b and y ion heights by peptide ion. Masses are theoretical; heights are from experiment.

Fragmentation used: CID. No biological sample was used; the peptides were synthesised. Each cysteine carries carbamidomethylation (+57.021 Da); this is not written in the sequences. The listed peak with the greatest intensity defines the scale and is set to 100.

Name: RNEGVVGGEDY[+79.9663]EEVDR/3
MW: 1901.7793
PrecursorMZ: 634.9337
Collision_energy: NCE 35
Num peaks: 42
229.111 2 b4²⁺
259.632 1 y4²⁺
271.151 2 b2
278.646 2 b5²⁺
290.146 15 y2
324.153 1 y5²⁺
328.180 2 b6²⁺
356.690 4 b7²⁺
385.201 3 b8²⁺
389.214 13 y3
400.194 3 b3
445.668 3 y6²⁺
449.723 10 b9²⁺
457.215 4 b4
503.182 27 y7²⁺
507.236 12 b10²⁺
518.257 14 y4
556.284 45 b5
567.703 16 y8²⁺
596.214 30 y9²⁺
624.724 100 y10²⁺
628.751 8 b11²⁺
647.299 13 y5
655.352 56 b6
674.259 41 y11²⁺
693.272 12 b12²⁺
712.374 17 b7
723.793 2 y12²⁺
752.304 4 y13²⁺
757.793 30 b13²⁺
769.395 12 b8
807.328 26 b14²⁺
816.825 4 y14²⁺
864.841 10 b15²⁺
873.846 1 y15²⁺
890.329 11 y6
898.438 15 b9
1005.356 14 y7
1013.465 1 b10
1134.399 1 y8
1191.420 3 y9
1248.442 5 y10

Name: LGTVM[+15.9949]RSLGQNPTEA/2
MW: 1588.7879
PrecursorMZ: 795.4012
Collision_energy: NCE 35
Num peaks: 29
320.145 3 y3
371.229 1 b4
381.202 1 b7²⁺
417.198 45 y4
518.264 1 b5
530.284 3 b10²⁺
531.241 26 y5
536.773 3 y10²⁺
587.306 10 b11²⁺
610.290 6 y11²⁺
635.832 10 b12²⁺
659.299 6 y6
659.825 8 y12²⁺
674.365 11 b6
686.356 40 b13²⁺
710.348 12 y13²⁺
716.321 24 y7
738.859 5 y14²⁺
750.877 100 b14²⁺
761.397 12 b7
829.405 6 y8
874.482 52 b8
916.437 5 y9
931.503 12 b9
1059.562 63 b10
1072.538 5 y10
1173.604 84 b11
1219.574 7 y11
1371.705 2 b13

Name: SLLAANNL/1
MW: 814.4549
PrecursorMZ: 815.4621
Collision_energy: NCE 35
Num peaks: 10
246.145 2 y2
314.207 8 b3
360.188 18 y3
385.245 15 b4
431.225 32 y4
456.282 45 b5
502.262 60 y5
570.325 48 b6
615.346 89 y6
684.367 100 b7